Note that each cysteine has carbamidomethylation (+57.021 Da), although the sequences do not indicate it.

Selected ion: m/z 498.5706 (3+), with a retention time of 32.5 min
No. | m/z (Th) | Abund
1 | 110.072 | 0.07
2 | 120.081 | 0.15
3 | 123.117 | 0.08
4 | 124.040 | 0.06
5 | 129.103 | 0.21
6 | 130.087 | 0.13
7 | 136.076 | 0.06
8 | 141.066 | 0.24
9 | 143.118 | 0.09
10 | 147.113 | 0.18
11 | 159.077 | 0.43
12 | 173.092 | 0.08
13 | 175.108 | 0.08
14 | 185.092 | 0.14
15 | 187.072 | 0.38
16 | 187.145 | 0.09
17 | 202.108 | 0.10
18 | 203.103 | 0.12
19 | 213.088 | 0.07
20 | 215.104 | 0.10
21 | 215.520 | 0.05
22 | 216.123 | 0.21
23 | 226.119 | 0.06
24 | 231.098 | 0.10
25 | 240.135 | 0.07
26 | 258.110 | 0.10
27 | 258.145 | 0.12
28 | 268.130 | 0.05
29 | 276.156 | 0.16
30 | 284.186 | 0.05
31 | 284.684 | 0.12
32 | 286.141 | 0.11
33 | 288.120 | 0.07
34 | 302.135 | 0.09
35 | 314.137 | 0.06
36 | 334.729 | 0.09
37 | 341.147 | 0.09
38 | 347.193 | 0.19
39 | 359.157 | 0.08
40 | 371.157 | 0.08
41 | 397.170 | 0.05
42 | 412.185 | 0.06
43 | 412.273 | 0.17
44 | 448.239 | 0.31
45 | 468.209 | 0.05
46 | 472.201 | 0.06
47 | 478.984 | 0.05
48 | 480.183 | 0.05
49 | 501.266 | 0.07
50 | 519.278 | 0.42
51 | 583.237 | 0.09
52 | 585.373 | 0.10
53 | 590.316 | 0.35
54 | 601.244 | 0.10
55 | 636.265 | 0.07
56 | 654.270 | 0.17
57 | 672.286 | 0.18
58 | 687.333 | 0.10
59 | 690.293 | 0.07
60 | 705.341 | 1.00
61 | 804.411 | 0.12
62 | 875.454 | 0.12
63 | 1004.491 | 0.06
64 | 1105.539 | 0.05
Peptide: GETTTEAVDAATAEK (99%)
Modified residues: none
Theoretical neutral mass: 1492.6893 Da
Mass error: +0.5 ppm
Taxon: Streptococcus sp.
Stretches of unproven order: G1-E2
Matched peaks: 705.341: y7, 159.077: a2, 519.278: y5, 187.072: b2, 590.316: y6, 448.239: y4, 129.103: y1-H2O, 347.193: y3, 147.113: y1, 672.286: b7-H2O, 276.156: y2, 185.092: internal TT-H2O, 130.087: y1-NH3, 804.411: y8, 203.103: internal TT, 258.145: y2-H2O, 875.454: y9, 286.141: internal AVD, 687.333: y7-H2O, 215.104: internal VD, 601.244: b6-H2O, 231.098: internal ET, 258.110: internal DAA, 302.135: internal TEA, 173.092: internal AT, 371.157: b4-H2O, 175.108: internal TT-CO, 359.157: internal DAAT, 288.120: b3, 213.088: internal ET-H2O, 501.266: y5-H2O, 690.293: b7, 472.201: b5-H2O, 1004.491: y10, 1105.539: y11

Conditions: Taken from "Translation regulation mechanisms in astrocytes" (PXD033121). Origin (species): Mus musculus. The peptides come from proteins digested with trypsin. Data were collected with HCD fragmentation on Q Exactive HF.